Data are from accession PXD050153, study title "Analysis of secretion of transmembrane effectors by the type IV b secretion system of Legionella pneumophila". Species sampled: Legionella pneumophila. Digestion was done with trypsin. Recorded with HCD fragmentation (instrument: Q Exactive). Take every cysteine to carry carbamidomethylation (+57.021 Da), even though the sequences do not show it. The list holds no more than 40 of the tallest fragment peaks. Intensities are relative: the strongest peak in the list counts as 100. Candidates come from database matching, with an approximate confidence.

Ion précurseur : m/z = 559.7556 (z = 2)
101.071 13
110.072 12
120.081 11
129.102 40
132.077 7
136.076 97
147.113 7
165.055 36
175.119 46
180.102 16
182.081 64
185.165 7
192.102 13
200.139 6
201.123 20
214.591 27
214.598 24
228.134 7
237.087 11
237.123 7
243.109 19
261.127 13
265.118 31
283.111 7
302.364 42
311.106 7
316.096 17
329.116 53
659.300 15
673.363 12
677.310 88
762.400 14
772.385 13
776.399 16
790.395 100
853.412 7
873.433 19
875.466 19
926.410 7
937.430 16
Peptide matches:
1) KSDSSTALM[+15.9949]Y (prob. 0.75)
Neutral mass: 1117.497 Da
Fragment annotation: 136.076 = immonium Y, 182.081 = y1, 261.127 = internal LM[+15.9949], 265.118 = y2-CH4SO, 311.106 = y2-H2O, 329.116 = y2, 659.300 = b7-H2O, 677.310 = b7, 762.400 = a8, 772.385 = b8-H2O, 790.395 = b8, 873.433 = b9-CH4SO, 926.410 = y9-CH4SO, 937.430 = b9